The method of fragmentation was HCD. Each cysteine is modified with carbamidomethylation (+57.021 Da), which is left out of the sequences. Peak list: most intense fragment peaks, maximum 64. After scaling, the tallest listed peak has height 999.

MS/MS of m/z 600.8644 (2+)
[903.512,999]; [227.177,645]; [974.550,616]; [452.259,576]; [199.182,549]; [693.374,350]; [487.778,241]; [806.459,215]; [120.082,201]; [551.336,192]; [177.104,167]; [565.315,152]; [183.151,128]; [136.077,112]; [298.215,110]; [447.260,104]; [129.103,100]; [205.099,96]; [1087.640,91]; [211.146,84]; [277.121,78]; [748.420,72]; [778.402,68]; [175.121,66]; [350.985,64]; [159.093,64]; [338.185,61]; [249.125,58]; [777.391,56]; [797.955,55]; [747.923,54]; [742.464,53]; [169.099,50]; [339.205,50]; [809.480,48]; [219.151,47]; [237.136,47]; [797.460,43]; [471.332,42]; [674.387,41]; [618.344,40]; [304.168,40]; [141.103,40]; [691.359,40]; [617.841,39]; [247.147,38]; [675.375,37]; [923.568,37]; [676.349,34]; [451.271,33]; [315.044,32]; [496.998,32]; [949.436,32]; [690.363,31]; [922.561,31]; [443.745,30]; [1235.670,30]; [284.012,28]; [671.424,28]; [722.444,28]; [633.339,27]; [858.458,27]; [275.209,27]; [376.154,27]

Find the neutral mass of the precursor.
From (m/z − 1.00728) × 2 we get 1199.714 Da.

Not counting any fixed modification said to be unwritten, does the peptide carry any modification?
Modifications to report: none.

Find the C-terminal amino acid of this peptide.
Arginine, R.

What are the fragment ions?
y1 = 175.121, y2 = 338.185, y3 = 451.271, y4 = 565.315, y5 = 693.374, y6 = 806.459, y7 = 903.512, y7++ = 452.259, y8 = 974.550, y8++ = 487.778, y9 = 1087.640, b2 = 227.177, b3 = 298.215, y5-NH3 = 676.349, y7-NH3++ = 443.745, a2 = 199.182, AP-CO internal = 141.103, AP internal = 169.099, PL-CO internal = 183.151, PL internal = 211.146, PLQ internal = 339.205, immonium Y = 136.077

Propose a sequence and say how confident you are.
{"ILAPLQNIYR": "high"}

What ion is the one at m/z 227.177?
That peak, m/z 227.177, is b2: the first 2 residues (IL), charge 1+.

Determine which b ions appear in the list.
b2 and b3.